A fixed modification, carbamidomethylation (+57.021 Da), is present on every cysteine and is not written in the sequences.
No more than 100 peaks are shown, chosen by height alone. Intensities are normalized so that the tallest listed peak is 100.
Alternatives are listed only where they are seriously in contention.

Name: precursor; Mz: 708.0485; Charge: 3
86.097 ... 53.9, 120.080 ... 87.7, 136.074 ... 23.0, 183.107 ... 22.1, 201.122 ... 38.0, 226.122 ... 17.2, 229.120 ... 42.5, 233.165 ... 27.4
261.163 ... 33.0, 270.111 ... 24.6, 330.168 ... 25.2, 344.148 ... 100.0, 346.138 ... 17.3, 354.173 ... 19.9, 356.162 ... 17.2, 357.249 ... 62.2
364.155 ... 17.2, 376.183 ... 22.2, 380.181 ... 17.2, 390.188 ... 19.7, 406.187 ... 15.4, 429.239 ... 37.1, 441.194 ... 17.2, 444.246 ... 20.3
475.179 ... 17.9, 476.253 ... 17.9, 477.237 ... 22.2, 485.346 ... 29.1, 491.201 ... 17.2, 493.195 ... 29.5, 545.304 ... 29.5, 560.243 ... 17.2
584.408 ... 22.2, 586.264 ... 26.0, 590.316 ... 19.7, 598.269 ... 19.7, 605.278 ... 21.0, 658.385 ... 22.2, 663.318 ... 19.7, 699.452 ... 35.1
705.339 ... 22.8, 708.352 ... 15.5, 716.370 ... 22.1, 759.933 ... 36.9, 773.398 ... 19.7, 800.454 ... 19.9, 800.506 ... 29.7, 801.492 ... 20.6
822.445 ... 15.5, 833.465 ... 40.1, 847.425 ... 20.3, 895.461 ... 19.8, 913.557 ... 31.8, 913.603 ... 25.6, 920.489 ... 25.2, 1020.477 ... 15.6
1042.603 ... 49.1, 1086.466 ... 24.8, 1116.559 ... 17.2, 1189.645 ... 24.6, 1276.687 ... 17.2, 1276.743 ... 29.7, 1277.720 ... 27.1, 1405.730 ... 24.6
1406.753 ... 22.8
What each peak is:
  357.249 y3
  485.346 y4
  584.408 y5
  699.452 y6
  800.506 y7
  913.557 y8
  1042.603 y9
  1276.743 y11
  1405.730 y12
  759.933 y13 2+
  833.465 y14 2+
  229.120 b2
  344.148 b3
  201.122 a2
  330.168 internal LES
  364.155 internal ESF
  429.239 internal ITDV
  444.246 internal TDVK
  477.237 internal FLES
  493.195 internal ESFE
  86.097 imm. L/I
  120.080 imm. F
Peptide: LDDLFLESFEITDVKPLK
ID confidence: 99%
Other possibilities: n/a
Chemical formula: C99H156N20O31 | Calculated monoisotopic mass: 2121.1245 Da | Precursor mass error: -0.4 ppm | Intensity explained: 49% | Bonds covered: 13 of 17 | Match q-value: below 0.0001 | Organism: Homo sapiens | Neutral mass: 2121.124 Da | Residues the ladder does not order: L1-D2, S8-F9, P16-K18

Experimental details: Species sampled: Homo sapiens. Experimental condition: material: induced pluripotent stem cells; strain: 32R1-P32. The protein sample was treated with trypsin for digestion. Mass spectrometer: TripleTOF 5600.